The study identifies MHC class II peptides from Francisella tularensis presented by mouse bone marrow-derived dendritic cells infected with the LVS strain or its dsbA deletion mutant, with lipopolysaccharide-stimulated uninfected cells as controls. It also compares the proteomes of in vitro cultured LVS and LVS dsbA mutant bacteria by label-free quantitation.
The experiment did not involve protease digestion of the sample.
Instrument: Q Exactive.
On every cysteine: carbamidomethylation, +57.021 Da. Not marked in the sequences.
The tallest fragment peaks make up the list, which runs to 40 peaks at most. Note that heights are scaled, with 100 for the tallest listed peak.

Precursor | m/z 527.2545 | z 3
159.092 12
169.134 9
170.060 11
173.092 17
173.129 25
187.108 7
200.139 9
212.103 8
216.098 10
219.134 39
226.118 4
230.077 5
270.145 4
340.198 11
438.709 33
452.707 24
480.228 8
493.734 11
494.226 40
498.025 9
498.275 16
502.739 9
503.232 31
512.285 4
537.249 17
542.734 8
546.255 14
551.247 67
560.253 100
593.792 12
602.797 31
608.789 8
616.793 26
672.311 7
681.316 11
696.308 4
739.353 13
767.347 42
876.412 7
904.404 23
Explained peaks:
219.13  y2
230.08  b2
696.31  b5
767.35  b6
904.40  b7
452.71  b7++
503.23  b8++
560.25  b9++
616.79  b10++
681.32  b11++
494.23  b8-H2O++
551.25  b9-H2O++
672.31  b11-H2O++
739.35  a6
876.41  a7
216.10  int. TN
Sequence: DNYRFAHTNIESL (high, 99%)
PTMs: none
Formula: C69H102N20O23
Monoisotopic mass: 1578.7427 Da
Intensity explained: 60%
Bonds covered: 8 of 12
Protein match: Protein disulfide-isomerase A3 (Pdia3, P27773)
Protein's organism: Mus musculus
Observed mass: 1578.742 Da